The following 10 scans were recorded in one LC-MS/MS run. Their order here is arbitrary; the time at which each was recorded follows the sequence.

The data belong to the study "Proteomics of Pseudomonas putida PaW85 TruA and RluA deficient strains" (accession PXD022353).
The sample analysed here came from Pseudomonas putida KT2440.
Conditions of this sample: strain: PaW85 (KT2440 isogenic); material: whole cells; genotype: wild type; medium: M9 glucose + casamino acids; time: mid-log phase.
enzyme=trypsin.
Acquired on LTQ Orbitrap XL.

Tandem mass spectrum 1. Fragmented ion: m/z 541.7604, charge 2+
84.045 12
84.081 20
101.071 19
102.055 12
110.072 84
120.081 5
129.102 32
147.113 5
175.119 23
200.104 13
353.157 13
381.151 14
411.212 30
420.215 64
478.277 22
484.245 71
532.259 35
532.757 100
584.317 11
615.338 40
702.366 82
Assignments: 110.072 Imm-H, 120.081 Imm-F, 175.119 y1, 353.157 a4, 381.151 b4, 411.212 y7-18^2+, 420.215 y7^2+, 478.277 y4, 484.245 y9^2+, 532.757 precursor-18^2+, 615.338 y5, 702.366 y6
Top candidate: DGAHSHGVFR [99%]
Retention time: 36.2 min

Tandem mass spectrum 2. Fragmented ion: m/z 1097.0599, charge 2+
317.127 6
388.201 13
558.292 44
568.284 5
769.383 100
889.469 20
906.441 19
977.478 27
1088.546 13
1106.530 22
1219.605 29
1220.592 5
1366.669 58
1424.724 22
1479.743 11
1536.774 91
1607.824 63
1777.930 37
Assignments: 317.127 b4, 558.292 y5, 568.284 b7-18, 769.383 y7, 889.469 y17^2+, 906.441 y8, 977.478 y9, 1088.546 precursor-17^2+, 1106.530 y10, 1219.605 y11, 1366.669 y12, 1424.724 b15, 1479.743 y13, 1536.774 y14, 1607.824 y15, 1777.930 y17
Top candidate: AGMGVGLAGLFLEAHPNPDQAK [99%]
Retention time: 200.5 min

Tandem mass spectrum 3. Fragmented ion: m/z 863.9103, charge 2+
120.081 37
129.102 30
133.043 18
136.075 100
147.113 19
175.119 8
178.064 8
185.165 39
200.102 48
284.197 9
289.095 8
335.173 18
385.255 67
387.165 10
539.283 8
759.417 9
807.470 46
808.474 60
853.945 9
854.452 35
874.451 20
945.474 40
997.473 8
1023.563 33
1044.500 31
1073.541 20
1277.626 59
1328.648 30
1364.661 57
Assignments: 120.081 Imm-F, 129.102 y1-18, 136.075 Imm-Y, 147.113 y1, 200.102 b3, 759.417 y6, 874.451 y7, 945.474 y8, 1073.541 y9, 1277.626 y11, 1364.661 y12
Top candidate: AGAYSGFQADGQWQLK [99%]
Retention time: 150.1 min

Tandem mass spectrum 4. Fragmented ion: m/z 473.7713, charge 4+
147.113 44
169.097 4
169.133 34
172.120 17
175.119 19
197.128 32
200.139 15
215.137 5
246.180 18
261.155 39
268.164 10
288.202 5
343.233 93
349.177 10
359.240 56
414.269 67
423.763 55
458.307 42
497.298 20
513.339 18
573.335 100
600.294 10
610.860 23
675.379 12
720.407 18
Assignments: 147.113 y1, 169.097 int AP, 172.120 y3^2+, 197.128 b2-18, 200.139 int AK, 215.137 b2, 246.180 y2, 268.164 b3-18, 343.233 y3, 414.269 b4, 423.763 b8^2+, 497.298 b9^2+, 513.339 b5, 610.860 b11^2+, 675.379 b12^2+
Top candidate: LTAKVPVHFINEEAPVK [99%]
Probable co-eluting peptide: VKENEPFDVALR (3+), giving 175.119 y1, 288.202 y2, 359.240 y3, 458.307 y4, 573.335 y5, 600.294 b5
Retention time: 115.6 min

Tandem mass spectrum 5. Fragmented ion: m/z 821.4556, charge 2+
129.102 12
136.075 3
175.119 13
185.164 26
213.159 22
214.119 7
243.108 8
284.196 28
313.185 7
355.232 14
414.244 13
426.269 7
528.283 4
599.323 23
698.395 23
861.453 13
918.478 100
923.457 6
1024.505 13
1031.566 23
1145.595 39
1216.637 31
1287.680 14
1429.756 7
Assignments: 136.075 Imm-Y, 175.119 y1, 185.164 a2, 213.159 b2, 214.119 int AAA, 284.196 b3, 355.232 b4, 414.244 y4, 426.269 b5, 528.283 y5, 599.323 y6, 698.395 y7, 861.453 y8, 918.478 y9, 1031.566 y10, 1145.595 y11, 1216.637 y12, 1287.680 y13, 1429.756 y15
Top candidate: VIAAAANLGYVANPAAR [99%]
Retention time: 133.0 min

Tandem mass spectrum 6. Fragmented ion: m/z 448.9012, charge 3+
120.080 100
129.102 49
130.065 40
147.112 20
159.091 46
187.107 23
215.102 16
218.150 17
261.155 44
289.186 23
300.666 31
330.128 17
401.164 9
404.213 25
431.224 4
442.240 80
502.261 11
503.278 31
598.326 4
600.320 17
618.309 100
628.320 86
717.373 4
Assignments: 129.102 y1-18, 147.112 y1, 159.091 Imm-W, 187.107 int VD-28, 215.102 int VD, 218.150 y2, 289.186 y3, 330.128 int DVD, 401.164 int DVDA, 404.213 y4, 442.240 b4, 503.278 y5, 600.320 a5, 618.309 y6, 628.320 b5, 717.373 y7
Top candidate: GRVEWVDVDAAK [99%]
Retention time: 101.5 min

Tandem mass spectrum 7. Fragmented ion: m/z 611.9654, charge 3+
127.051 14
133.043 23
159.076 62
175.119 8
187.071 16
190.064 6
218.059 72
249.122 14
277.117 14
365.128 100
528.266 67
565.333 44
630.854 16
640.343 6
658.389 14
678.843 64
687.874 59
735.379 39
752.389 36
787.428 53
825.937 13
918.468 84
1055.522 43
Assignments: 133.043 a1, 175.119 y1, 190.064 a2, 218.059 b2, 365.128 b3, 528.266 y8^2+, 658.389 y5, 678.843 y11^2+, 735.379 y12^2+, 787.428 y6, 918.468 y7, 1055.522 y8
Top candidate: C(+57.02)GFLGMLHMEIIQER [99%]
Retention time: 209.8 min

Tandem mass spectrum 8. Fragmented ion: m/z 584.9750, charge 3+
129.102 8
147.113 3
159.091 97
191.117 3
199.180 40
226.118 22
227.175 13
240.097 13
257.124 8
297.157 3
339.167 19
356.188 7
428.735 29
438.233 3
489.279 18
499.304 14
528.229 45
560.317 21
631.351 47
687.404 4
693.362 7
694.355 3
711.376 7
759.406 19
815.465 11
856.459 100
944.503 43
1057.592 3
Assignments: 159.091 Imm-W, 226.118 int PQ, 240.097 b2-17, 257.124 b2, 297.157 int PQA, 339.167 b3-17, 356.188 b3, 428.735 y9^2+, 438.233 b4-17, 489.279 y5, 560.317 y6, 631.351 y7, 693.362 b6-18, 694.355 b6-17, 711.376 b6, 759.406 y8, 856.459 y9
Top candidate: QQVVQQWPQAAGSLGR [99%]
Probable co-eluting peptide: ILEQDLAQLK (2+), giving 147.113 y1, 227.175 b2, 687.404 y6, 815.465 y7, 944.503 y8, 1057.592 y9
Retention time: 127.9 min

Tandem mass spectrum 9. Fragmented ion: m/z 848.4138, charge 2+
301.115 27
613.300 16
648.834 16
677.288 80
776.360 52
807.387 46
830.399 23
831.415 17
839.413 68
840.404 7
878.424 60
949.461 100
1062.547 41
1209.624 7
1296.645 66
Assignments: 301.115 b3, 613.300 y5, 807.387 y7, 839.413 precursor-18^2+, 878.424 y8, 949.461 y9, 1062.547 y10, 1209.624 y11, 1296.645 y12
Top candidate: ENGVSFIAAGHHATER [99%]
Retention time: 73.6 min

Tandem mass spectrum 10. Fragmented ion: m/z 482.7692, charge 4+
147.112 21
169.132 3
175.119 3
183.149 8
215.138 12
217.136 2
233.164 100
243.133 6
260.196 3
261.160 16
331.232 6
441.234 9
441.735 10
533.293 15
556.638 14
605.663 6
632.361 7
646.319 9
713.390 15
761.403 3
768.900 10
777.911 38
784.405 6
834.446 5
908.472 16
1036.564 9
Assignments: 147.112 y1, 215.138 int IE-28, 233.164 a2, 243.133 int IE, 260.196 y2, 261.160 b2, 331.232 y3, 533.293 y5, 556.638 y14^3+, 605.663 y15^3+, 632.361 y6, 713.390 y12^2+, 761.403 y7, 768.900 y13-18^2+, 777.911 y13^2+, 834.446 y14^2+, 908.472 y8, 1036.564 y9
Top candidate: LFIENFKKFEVSDAIK [99%]
Retention time: 172.2 min